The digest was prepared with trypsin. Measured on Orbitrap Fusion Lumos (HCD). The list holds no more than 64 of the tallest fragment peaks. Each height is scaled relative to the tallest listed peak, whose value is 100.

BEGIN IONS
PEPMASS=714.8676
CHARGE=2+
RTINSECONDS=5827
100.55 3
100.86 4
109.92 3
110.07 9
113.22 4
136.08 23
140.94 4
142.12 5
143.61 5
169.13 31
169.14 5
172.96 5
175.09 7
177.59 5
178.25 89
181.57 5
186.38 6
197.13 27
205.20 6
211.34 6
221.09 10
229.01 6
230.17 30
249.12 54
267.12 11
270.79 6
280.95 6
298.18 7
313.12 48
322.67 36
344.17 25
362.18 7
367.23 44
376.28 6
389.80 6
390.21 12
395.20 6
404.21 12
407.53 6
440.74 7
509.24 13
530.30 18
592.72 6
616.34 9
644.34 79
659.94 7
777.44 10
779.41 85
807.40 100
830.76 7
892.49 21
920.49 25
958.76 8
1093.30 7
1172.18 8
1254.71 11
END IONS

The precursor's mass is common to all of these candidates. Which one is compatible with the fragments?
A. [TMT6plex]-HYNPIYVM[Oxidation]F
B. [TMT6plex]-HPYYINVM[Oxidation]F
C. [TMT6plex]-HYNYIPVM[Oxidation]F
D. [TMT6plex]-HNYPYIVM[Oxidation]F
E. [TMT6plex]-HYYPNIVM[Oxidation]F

Choose C, [TMT6plex]-HYNYIPVM[Oxidation]F.

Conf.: 99%
Fragment assignments: {"imm. H": 110.07, "imm. Y": 136.08, "cleaved tag": 230.17, "y2-CH4SO": 249.12, "y2": 313.12, "internal PVM[Oxidation]": 344.17, "b1": 367.23, "b4-H2O^2+": 395.20, "b4^2+": 404.21, "y4": 509.24, "b2": 530.30, "a3": 616.34, "b3": 644.34, "a4": 779.41, "b4": 807.40, "a5": 892.49, "b5": 920.49}